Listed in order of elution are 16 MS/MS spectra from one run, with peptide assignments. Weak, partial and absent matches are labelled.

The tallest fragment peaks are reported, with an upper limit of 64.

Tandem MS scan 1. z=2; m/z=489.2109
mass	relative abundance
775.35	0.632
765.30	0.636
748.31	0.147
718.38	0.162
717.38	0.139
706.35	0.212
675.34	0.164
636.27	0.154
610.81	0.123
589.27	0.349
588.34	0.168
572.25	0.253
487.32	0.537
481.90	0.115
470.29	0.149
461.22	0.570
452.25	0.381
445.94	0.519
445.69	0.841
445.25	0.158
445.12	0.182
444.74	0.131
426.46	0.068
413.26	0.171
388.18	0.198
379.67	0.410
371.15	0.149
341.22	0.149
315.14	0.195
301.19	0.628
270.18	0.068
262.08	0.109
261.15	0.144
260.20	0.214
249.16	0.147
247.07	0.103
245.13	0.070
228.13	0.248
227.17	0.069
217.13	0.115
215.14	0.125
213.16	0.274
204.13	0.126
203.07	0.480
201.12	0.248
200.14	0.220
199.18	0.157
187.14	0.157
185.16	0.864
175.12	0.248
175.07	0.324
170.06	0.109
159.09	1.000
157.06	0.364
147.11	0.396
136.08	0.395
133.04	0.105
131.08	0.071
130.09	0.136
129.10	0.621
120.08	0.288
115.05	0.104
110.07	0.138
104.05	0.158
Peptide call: SDWQC[Carbamidomethyl]PGK [confident]
Error: -0.0 ppm
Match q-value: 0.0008
From protein: Antileukoproteinase (SLPI, P03973)
Residues: 53-60
Organism: Homo sapiens
Measured neutral mass: 976.407 Da
Assigned peaks: 159.09 (immonium W), 775.35 (y_6), 301.19 (y_3), 129.10 (y_1-H2O), 461.22 (y_4), 203.07 (b_2), 379.67 (y_6-NH3++), 147.11 (y_1), 589.27 (y_5), 175.07 (a_2), 572.25 (y_5-NH3), 388.18 (y_6++), 130.09 (y_1-NH3), 204.13 (y_2), 133.04 (immonium C(cam))

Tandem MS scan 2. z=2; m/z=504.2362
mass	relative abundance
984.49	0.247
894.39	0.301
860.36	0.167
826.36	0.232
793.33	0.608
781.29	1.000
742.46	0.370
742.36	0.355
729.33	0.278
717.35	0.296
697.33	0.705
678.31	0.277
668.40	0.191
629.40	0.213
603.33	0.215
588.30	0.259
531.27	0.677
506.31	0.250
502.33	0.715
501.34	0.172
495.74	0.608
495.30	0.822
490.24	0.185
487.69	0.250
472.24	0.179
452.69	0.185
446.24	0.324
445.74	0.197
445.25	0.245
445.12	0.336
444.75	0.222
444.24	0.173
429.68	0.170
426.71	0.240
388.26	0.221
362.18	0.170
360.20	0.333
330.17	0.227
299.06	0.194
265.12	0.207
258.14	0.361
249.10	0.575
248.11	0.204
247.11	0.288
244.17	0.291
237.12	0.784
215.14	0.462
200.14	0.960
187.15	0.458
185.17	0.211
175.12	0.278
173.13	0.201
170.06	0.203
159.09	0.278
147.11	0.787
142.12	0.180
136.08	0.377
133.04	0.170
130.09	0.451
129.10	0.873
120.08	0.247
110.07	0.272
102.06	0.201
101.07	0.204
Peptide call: LTDM[Oxidation]PQMR [leaning]
Measured neutral mass: 1006.458 Da
Assigned peaks: 531.27 (y_4), 793.33 (y_6), 215.14 (b_2), 187.15 (a_2), 894.39 (y_7), 729.33 (y_6-CH4SO), 175.12 (y_1), 678.31 (y_5), 330.17 (b_3), 101.07 (immonium Q), 472.24 (precursor-CH4SO++)

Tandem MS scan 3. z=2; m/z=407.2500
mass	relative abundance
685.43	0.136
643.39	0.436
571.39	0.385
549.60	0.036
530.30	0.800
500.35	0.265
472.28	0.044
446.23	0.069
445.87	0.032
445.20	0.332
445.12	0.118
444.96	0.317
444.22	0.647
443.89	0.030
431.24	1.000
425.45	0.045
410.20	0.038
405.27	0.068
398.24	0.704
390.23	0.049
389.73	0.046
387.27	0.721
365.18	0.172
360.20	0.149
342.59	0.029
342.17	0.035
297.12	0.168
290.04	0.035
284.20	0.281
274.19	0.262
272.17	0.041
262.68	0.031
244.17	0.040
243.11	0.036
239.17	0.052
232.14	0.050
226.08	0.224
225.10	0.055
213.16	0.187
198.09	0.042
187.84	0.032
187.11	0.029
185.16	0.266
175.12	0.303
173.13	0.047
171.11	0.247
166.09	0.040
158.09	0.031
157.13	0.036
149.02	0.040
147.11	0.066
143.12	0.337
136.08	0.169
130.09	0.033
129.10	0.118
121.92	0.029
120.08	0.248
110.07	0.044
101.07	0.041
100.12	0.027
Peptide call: GLLVAQGR [confident]
Error: -1.7 ppm
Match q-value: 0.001
From protein: Angiotensinogen (AGT, P01019)
Residues: 180-187
Organism: Homo sapiens
Measured neutral mass: 812.485 Da
Assigned peaks: 431.24 (y_4), 530.30 (y_5), 398.24 (precursor-H2O++), 643.39 (y_6), 143.12 (a_2), 175.12 (y_1), 284.20 (b_3), 185.16 (int LV-CO), 171.11 (b_2), 213.16 (int LV), 360.20 (y_3), 232.14 (y_2), 101.07 (immonium Q), 158.09 (y_1-NH3)

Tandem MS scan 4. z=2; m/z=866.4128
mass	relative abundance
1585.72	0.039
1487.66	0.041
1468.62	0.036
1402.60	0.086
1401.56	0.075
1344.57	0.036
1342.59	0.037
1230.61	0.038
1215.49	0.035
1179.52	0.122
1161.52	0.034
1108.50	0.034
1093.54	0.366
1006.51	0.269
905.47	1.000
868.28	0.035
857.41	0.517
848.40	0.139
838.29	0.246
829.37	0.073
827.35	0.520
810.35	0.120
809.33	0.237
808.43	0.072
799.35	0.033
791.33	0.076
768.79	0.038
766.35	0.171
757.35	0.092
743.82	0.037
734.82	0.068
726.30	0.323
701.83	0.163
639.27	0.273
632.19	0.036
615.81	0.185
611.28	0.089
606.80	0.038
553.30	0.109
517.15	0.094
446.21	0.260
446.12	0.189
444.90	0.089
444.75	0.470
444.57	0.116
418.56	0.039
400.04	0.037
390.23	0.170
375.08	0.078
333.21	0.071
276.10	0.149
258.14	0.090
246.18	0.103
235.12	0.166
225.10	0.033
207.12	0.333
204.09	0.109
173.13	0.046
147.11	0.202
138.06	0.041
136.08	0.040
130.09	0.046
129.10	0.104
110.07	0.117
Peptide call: SLEGDHSTPPSAYGSVK [confident]
Error: -0.1 ppm
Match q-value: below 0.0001
Measured neutral mass: 1730.811 Da
Assigned peaks: 905.47 (y_9), 827.35 (b_8), 857.41 (precursor-H2O++), 1093.54 (y_11), 726.30 (b_7), 639.27 (b_6), 1006.51 (y_10), 809.33 (b_8-H2O), 147.11 (y_1), 615.81 (y_12++), 766.35 (y_15++), 390.23 (y_4), 701.83 (y_14++), 1179.52 (b_12), 110.07 (immonium H), 553.30 (y_5), 129.10 (y_1-H2O), 246.18 (y_2), 757.35 (y_15-H2O++), 611.28 (a_6), 808.43 (y_8), 333.21 (y_3), 734.82 (b_15-H2O++), 173.13 (a_2), 130.09 (y_1-NH3), 136.08 (immonium Y), 1585.72 (b_16), 606.80 (y_12-H2O++), 1230.61 (y_12), 743.82 (b_15++), 1342.59 (b_13), 1468.62 (b_15-H2O), 1161.52 (b_12-H2O), 1108.50 (b_11), 225.10 (int HS)

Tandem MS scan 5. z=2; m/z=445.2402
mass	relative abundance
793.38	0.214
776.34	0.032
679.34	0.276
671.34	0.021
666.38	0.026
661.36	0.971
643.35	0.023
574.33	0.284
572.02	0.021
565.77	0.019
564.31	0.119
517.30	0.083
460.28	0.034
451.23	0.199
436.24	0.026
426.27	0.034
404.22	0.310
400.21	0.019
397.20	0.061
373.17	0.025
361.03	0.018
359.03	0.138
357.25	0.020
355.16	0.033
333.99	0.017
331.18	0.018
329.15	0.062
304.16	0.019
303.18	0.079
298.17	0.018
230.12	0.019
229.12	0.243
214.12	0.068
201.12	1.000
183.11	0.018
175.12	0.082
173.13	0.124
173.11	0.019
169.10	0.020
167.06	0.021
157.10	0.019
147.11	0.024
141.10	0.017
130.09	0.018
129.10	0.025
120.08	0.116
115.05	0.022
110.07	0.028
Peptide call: DLSGITGAR [confident]
Error: -0.7 ppm
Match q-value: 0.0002
From protein: Alpha-1-antichymotrypsin (SERPINA3, P01011)
Residues: 342-350
Organism: Homo sapiens
Measured neutral mass: 888.466 Da
Assigned peaks: 201.12 (a_2), 661.36 (y_7), 404.22 (y_4), 574.33 (y_6), 229.12 (b_2), 517.30 (y_5), 175.12 (y_1), 303.18 (y_3), 355.16 (b_4-H2O), 436.24 (precursor-H2O++), 373.17 (b_4), 643.35 (y_7-H2O), 331.18 (y_7++)

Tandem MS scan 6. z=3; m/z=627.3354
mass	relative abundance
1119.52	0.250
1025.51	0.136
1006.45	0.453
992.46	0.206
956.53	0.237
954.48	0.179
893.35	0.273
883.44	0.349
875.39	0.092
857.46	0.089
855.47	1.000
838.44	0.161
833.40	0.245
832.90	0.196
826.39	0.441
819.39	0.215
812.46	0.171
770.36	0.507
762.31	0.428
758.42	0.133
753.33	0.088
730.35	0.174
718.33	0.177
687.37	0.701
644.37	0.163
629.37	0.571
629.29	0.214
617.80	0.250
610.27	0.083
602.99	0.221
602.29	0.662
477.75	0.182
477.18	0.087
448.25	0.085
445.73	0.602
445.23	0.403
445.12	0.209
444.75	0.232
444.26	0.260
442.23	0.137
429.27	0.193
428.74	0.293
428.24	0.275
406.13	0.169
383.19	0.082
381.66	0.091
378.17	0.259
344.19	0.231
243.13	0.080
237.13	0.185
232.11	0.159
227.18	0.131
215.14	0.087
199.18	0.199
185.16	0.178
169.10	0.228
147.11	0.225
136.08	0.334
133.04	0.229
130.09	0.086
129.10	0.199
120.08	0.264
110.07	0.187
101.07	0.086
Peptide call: INQEEVGLAAPAPTAR[Deamidated]NK [leaning]
Measured neutral mass: 1878.984 Da
Assigned peaks: 855.47 (y_8), 687.37 (y_6), 770.36 (b_7), 883.44 (b_8), 428.74 (y_8++ 13C), 428.24 (y_8++), 344.19 (y_6++), 147.11 (y_1), 129.10 (y_1-H2O), 954.48 (b_9), 838.44 (y_8-NH3), 1025.51 (b_10), 758.42 (y_7), 753.33 (b_7-NH3), 130.09 (y_1-NH3), 101.07 (immonium Q)

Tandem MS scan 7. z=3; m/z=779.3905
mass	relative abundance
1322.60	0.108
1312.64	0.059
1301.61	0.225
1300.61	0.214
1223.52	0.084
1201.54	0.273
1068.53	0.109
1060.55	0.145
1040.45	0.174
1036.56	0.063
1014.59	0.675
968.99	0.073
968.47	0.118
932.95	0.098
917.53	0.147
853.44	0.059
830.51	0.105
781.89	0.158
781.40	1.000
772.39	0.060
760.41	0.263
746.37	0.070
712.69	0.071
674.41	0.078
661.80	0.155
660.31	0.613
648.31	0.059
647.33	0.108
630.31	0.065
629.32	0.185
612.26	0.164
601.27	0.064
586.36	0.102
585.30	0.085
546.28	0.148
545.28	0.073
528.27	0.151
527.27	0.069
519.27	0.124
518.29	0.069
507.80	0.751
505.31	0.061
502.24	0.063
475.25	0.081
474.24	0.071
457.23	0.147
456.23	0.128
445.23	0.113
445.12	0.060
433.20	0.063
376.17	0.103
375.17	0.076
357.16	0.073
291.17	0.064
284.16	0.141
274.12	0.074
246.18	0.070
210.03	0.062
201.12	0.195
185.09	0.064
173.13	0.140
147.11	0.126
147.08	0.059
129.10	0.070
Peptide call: VTTVASHTSDSDVPSGVTEVVVK + a sodium ion in place of a proton (+21.982 Da) (site open) [fairly confident]
From protein: Clusterin (CLU, P10909)
Residues: 386-408
Organism: Homo sapiens
Measured neutral mass: 2335.150 Da
Assigned peaks: 507.80 (y_10++), 1014.59 (y_10), 201.12 (b_2), 612.26 (b_12++), 661.80 (b_13++), 917.53 (y_9), 284.16 (b_3-H2O), 173.13 (y_3++), 147.11 (y_1), 968.47 (y_19++), 1068.53 (y_21++), 1322.60 (b_13), 830.51 (y_8), 932.95 (y_18++), 1223.52 (b_12), 674.41 (y_6), 712.69 (y_21+++), 129.10 (y_1-H2O), 746.37 (y_22+++), 246.18 (y_2)

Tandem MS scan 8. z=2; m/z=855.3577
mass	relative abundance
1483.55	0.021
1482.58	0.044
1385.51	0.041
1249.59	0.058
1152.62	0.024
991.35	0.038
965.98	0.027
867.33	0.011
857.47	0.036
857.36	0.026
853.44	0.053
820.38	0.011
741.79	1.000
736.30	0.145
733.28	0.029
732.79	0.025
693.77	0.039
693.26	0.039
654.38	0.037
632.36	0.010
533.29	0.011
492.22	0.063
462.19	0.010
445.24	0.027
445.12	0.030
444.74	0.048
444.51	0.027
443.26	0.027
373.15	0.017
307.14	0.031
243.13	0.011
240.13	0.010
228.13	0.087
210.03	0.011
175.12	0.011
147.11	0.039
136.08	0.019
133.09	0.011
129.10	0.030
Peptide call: LNPPNFC[Carbamidomethyl]EMDGQC[Carbamidomethyl]K [fairly confident]
Error: +0.1 ppm
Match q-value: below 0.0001
From protein: Antileukoproteinase (SLPI, P03973)
Residues: 99-112
Organism: Homo sapiens
Measured neutral mass: 1708.701 Da
Assigned peaks: 741.79 (y_12++), 228.13 (b_2), 492.22 (y_4), 1482.58 (y_12), 693.77 (y_11++ 13C), 147.11 (y_1), 693.26 (y_11++), 307.14 (y_2), 129.10 (y_1-H2O), 733.28 (y_12-NH3++), 732.79 (y_12-H2O++), 867.33 (y_7)

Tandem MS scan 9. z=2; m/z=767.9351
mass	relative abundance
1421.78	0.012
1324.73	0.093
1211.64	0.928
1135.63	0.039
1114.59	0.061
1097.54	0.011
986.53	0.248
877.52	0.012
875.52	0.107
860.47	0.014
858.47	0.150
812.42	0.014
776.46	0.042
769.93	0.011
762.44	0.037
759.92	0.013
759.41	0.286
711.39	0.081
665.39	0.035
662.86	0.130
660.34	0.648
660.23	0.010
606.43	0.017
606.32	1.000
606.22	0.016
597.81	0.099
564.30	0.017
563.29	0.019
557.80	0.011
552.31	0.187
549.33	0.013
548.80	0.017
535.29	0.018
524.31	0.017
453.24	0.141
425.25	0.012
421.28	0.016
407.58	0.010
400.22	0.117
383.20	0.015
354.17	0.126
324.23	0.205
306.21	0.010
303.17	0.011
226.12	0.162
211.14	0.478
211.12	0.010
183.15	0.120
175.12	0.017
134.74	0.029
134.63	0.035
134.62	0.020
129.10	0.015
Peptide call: LPIPQQVVPYPQR [confident]
Error: -7.2 ppm
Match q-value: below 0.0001
From protein: Beta-casein (CSN2, P05814)
Residues: 177-189
Organism: Homo sapiens
Measured neutral mass: 1533.856 Da
Assigned peaks: 606.32 (y_10++), 1211.64 (y_10), 660.34 (y_5), 211.14 (b_2), 759.41 (y_6), 986.53 (y_8), 324.23 (b_3), 552.31 (int PQQVV), 226.12 (int PQ), 858.47 (y_7), 453.24 (int PQQV), 662.86 (y_11++), 354.17 (int PQQ), 183.15 (a_2), 400.22 (y_3), 875.52 (b_8), 597.81 (y_10-NH3++), 1324.73 (y_11), 711.39 (y_12++), 1114.59 (y_9), 776.46 (b_7), 1135.63 (b_10), 563.29 (y_4), 175.12 (y_1), 421.28 (b_4), 383.20 (y_3-NH3), 549.33 (b_5), 1421.78 (y_12), 557.80 (y_9++), 303.17 (y_2), 306.21 (b_3-H2O)

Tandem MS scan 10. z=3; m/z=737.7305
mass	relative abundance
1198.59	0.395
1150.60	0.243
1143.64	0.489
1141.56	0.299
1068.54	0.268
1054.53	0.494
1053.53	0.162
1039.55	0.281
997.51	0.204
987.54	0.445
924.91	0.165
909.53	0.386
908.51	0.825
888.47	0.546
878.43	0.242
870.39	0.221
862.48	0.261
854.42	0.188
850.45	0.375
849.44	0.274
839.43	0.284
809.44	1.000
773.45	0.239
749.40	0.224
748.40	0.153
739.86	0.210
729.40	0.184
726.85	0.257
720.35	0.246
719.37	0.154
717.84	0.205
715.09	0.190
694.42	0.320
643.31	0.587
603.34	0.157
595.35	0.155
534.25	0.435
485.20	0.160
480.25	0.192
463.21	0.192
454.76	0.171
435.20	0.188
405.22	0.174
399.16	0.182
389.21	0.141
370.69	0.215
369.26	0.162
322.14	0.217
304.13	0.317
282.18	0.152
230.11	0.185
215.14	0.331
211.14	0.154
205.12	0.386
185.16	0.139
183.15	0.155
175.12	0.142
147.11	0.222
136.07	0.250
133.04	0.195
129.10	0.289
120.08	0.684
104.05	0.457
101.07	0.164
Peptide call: THQIYPVTQPLAPVHNPISV [fairly confident]
Error: -6.8 ppm
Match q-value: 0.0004
From protein: Beta-casein (CSN2, P05814)
Residues: 207-226
Organism: Homo sapiens
Measured neutral mass: 2210.170 Da
Assigned peaks: 643.31 (b_5), 1143.64 (y_11), 205.12 (y_2), 839.43 (b_7), 1068.54 (b_9), 862.48 (y_8), 136.07 (immonium Y), 370.69 (b_6++), 480.25 (b_4), 101.07 (immonium Q)

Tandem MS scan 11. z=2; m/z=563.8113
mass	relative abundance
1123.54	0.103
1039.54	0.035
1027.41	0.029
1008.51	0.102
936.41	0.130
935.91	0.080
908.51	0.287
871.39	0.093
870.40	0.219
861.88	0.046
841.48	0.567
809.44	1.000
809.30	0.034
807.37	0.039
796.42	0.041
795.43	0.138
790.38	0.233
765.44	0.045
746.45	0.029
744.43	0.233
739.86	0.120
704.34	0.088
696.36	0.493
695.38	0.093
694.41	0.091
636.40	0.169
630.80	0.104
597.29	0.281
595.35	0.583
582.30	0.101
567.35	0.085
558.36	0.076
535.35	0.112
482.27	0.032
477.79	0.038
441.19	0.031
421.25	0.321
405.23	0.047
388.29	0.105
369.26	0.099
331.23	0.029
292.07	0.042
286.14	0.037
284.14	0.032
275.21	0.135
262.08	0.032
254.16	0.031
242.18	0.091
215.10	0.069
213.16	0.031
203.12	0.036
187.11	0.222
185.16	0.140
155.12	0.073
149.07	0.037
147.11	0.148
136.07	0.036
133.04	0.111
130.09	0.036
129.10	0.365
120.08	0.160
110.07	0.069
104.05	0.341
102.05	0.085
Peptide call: GDLPWQVAIK [confident]
Error: -9.0 ppm
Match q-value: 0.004
From protein: Complement factor I (CFI, P05156)
Residues: 349-358
Organism: Homo sapiens
Measured neutral mass: 1125.608 Da
Assigned peaks: 841.48 (y_7), 129.10 (y_1-H2O), 421.25 (y_7++), 744.43 (y_6), 147.11 (y_1), 242.18 (y_2-H2O), 558.36 (y_5), 477.79 (y_8++), 286.14 (b_3), 130.09 (y_1-NH3), 331.23 (y_3)

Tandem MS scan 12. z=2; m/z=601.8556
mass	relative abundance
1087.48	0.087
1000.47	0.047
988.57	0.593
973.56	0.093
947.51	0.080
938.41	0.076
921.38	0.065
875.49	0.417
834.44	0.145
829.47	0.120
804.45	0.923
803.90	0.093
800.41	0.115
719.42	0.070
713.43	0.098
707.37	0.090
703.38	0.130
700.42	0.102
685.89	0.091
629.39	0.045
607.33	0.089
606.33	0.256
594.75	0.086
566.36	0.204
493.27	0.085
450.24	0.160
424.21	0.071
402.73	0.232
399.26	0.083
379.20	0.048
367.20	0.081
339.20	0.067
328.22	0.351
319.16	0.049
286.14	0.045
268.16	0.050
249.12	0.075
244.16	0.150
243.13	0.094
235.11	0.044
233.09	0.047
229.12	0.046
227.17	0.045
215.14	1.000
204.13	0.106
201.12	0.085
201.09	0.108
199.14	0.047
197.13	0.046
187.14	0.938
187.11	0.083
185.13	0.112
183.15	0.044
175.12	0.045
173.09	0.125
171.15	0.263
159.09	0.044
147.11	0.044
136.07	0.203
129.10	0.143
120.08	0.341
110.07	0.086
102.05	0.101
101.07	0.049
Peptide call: TLLAPLNSVFK [tentative]
Measured neutral mass: 1201.697 Da
Assigned peaks: 215.14 (b_2), 187.14 (a_2), 804.45 (y_7), 988.57 (y_9), 875.49 (y_8), 328.22 (b_3), 120.08 (immonium F), 402.73 (y_7++), 129.10 (y_1-H2O), 185.13 (int LA), 187.11 (int SV), 399.26 (b_4), 197.13 (b_2-H2O), 227.17 (int LL), 147.11 (y_1)

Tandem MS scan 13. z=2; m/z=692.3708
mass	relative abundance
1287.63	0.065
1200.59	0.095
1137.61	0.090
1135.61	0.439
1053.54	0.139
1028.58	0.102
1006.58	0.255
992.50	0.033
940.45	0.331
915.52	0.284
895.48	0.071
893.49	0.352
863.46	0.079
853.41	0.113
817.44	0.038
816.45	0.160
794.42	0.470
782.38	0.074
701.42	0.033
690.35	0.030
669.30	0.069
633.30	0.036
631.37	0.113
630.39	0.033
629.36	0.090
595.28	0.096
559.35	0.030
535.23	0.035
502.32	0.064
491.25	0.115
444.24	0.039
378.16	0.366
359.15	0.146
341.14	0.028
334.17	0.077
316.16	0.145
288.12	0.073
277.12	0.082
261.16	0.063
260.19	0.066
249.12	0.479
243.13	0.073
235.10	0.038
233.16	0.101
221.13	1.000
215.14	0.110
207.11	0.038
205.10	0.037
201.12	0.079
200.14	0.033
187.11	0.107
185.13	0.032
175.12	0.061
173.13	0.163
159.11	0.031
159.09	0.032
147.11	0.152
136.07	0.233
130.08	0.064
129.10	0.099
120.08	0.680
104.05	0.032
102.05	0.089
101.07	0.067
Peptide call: TFELVYEELLK [confident]
Error: -4.5 ppm
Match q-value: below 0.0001
From protein: Inter-alpha-trypsin inhibitor heavy chain H4 (ITIH4, Q14624)
Residues: 141-151
Organism: Homo sapiens
Measured neutral mass: 1382.727 Da
Assigned peaks: 221.13 (a_2), 120.08 (immonium F), 249.12 (b_2), 794.42 (y_6), 1135.61 (y_9), 378.16 (b_3), 893.49 (y_7), 1006.58 (y_8), 136.07 (immonium Y), 147.11 (y_1), 491.25 (b_4), 631.37 (y_5), 215.14 (int EL-CO), 129.10 (y_1-H2O), 102.05 (immonium E), 277.12 (int FE), 243.13 (int EL), 260.19 (y_2), 130.08 (y_1-NH3), 502.32 (y_4), 535.23 (int YEEL)

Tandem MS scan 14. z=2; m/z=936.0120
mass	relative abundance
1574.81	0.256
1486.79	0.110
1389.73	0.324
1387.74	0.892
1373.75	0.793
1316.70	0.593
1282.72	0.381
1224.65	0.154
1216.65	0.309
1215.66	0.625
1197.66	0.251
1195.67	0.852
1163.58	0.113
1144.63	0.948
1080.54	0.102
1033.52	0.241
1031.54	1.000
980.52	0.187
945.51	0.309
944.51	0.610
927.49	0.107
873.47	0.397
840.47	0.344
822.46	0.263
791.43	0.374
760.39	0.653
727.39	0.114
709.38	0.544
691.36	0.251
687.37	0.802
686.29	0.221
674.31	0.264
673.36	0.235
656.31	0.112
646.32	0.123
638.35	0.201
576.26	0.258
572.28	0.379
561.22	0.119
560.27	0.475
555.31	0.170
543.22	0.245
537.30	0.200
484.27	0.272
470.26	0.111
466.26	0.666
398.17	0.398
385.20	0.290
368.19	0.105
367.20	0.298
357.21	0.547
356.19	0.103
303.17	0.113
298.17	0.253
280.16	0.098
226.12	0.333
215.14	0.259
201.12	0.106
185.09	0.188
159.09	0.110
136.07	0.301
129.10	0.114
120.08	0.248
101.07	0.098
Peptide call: SPLSVATALSALSLGAEQR [confident]
Error: -3.5 ppm
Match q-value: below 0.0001
Measured neutral mass: 1870.009 Da
Assigned peaks: 1031.54 (y_10), 1144.63 (y_11), 1387.74 (y_14), 466.26 (b_5-H2O), 760.39 (y_7), 1215.66 (y_12), 944.51 (y_9), 1316.70 (y_13), 357.21 (a_4), 709.38 (b_8-H2O), 560.27 (y_5), 873.47 (y_8), 840.47 (b_9), 367.20 (b_4-H2O), 385.20 (b_4), 484.27 (b_5), 822.46 (b_9-H2O), 298.17 (b_3), 1197.66 (y_12-H2O), 673.36 (y_6), 638.35 (b_7-H2O), 537.30 (b_6-H2O), 185.09 (b_2), 555.31 (b_6), 727.39 (b_8), 303.17 (y_2), 927.49 (precursor-NH3++), 201.12 (int LS), 280.16 (b_3-H2O), 101.07 (immonium Q)

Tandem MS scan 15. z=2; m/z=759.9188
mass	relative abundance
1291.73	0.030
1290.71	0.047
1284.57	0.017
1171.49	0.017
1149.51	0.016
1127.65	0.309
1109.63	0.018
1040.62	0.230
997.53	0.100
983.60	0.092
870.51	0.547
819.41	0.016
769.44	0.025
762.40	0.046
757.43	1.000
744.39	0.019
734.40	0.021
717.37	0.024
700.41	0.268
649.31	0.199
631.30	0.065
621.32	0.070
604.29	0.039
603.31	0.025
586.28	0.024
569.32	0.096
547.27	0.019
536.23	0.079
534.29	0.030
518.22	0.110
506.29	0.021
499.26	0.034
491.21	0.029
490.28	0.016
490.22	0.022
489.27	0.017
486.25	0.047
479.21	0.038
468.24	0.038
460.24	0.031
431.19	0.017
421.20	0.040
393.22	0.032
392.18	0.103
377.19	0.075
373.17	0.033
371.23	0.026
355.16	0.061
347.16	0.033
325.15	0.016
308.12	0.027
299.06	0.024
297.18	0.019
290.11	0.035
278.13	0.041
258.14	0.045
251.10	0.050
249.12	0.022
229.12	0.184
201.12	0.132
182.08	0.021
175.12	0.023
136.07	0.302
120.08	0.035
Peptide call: DLYSGLIGPLIVCR [confident]
Error: -3.0 ppm
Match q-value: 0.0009
From protein: Ceruloplasmin (CP, P00450)
Residues: 888-901
Organism: Homo sapiens
Measured neutral mass: 1517.823 Da
Assigned peaks: 757.43 (y_7), 870.51 (y_8), 1127.65 (y_11), 136.07 (immonium Y), 700.41 (y_6), 1040.62 (y_10), 649.31 (b_6), 229.12 (b_2), 201.12 (a_2), 518.22 (b_5-H2O), 392.18 (b_3), 983.60 (y_9), 536.23 (b_5), 377.19 (y_3), 621.32 (a_6), 631.30 (b_6-H2O), 251.10 (int YS), 1290.71 (y_12), 762.40 (b_7), 258.14 (int SGL), 278.13 (y_2), 421.20 (int LYSG), 479.21 (b_4), 290.11 (int YSG-H2O), 308.12 (int YSG), 371.23 (int SGLI), 175.12 (y_1), 734.40 (a_7), 744.39 (b_7-H2O), 819.41 (b_8)

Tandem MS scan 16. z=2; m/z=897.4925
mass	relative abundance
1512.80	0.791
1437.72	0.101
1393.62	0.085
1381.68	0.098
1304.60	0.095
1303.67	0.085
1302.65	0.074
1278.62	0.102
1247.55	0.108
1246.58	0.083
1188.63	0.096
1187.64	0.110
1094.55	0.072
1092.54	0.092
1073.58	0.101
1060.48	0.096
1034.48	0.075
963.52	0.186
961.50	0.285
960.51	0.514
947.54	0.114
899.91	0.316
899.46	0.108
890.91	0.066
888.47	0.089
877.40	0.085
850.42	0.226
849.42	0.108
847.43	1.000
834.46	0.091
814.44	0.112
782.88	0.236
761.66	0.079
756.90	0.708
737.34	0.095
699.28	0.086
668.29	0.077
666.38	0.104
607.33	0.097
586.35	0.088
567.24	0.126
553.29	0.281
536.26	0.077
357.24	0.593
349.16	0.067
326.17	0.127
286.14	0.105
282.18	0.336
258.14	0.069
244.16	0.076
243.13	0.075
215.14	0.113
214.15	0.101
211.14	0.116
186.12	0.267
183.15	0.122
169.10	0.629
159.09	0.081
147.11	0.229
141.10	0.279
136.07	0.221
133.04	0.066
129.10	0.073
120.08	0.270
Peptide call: APLPLDNILPFMDPLK [confident]
Error: -5.2 ppm
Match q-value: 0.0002
From protein: Secretoglobin family 3A member 2 (SCGB3A2, Q96PL1)
Residues: 35-50
Organism: Homo sapiens
Measured neutral mass: 1792.970 Da
Assigned peaks: 847.43 (y_7), 1512.80 (y_13), 756.90 (y_13++), 169.10 (b_2), 357.24 (y_3), 960.51 (y_8), 282.18 (b_3), 553.29 (int PLDNI), 141.10 (a_2), 120.08 (immonium F), 147.11 (y_1), 326.17 (int PLD), 183.15 (int PL-CO), 211.14 (int PL), 947.54 (b_9), 1187.64 (y_10), 1437.72 (b_13), 607.33 (b_6), 834.46 (b_8), 1302.65 (y_11), 129.10 (y_1-H2O)

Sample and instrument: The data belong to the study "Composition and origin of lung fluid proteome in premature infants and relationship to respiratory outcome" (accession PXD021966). Organism: Homo sapiens. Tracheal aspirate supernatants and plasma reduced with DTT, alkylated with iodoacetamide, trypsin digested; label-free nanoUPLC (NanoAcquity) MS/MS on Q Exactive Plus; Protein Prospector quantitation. Proteolytic enzyme: trypsin. The fragmentation method was HCD.